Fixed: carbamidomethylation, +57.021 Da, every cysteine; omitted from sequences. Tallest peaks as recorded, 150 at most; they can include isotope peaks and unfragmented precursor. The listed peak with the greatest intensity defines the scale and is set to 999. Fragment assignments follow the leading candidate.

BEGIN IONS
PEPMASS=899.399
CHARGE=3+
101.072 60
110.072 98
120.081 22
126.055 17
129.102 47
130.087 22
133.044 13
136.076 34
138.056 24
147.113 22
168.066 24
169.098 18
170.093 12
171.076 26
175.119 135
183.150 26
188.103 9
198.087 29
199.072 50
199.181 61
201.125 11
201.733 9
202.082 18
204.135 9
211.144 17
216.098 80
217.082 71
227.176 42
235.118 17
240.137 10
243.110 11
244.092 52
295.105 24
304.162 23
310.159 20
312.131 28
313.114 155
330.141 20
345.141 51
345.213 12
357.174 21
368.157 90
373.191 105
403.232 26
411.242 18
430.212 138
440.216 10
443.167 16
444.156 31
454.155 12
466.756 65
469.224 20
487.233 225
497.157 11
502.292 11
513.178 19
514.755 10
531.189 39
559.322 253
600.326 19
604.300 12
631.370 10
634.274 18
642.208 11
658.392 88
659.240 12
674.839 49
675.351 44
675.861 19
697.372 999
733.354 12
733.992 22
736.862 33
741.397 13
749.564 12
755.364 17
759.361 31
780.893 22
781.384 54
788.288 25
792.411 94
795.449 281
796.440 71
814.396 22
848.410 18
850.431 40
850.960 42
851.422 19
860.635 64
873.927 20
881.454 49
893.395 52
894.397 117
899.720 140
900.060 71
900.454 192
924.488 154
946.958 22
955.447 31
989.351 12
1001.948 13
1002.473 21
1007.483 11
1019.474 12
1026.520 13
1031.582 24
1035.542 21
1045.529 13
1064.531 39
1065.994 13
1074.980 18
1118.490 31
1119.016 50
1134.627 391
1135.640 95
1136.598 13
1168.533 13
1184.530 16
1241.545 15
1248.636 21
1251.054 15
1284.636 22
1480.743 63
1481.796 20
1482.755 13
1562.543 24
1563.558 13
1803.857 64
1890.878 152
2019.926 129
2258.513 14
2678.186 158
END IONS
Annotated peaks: a1 at 101.072, H immonium at 110.072, y1 at 175.119, internal-PL-CO at 183.150, a2 at 188.103, b2-H2O at 198.087, b2-NH3 at 199.072, internal-SN at 202.082, internal-PL at 211.144, b2 at 216.098, internal-SE at 217.082, internal-GGE at 244.092, y2 at 304.162, b3-H2O at 312.131, b3-NH3 at 313.114, b3 at 330.141, y3 at 403.232, b4-H2O at 443.167, b4-NH3 at 444.156, y4 at 502.292, b5-NH3 at 531.189, y5 at 559.322, y6 at 658.392, b6-H2O at 659.240, y12^2+ at 675.351, y15^2+ at 780.893, b7-H2O at 788.288, y7 at 795.449, y17^2+ at 873.927, precursor-H2O^3+ at 893.395, y8 at 924.488, b10-H2O at 989.351, y20-NH3^2+ at 1001.948, y21-H2O^2+ at 1065.994, y21^2+ at 1074.980, y22^2+ at 1118.490, y10 at 1134.627, y10 isotope at 1135.640, b16 at 1562.543, b16 isotope at 1563.558, y18 at 1803.857, y19 at 1890.878, y20 at 2019.926
Best candidate: QSNMSEESGGEGGD[Dehydrated]TNPLEHVGVVER (prob. 0.80)

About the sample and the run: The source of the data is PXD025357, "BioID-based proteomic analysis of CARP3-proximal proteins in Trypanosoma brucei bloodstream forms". The sample analysed here came from Trypanosoma brucei. The sample: material: cells; time: bloodstream form. Proteins were cut into peptides with trypsin. The spectra were recorded on Q Exactive. Where isotope peaks gave a fragment's charge, it was converted to its singly charged m/z.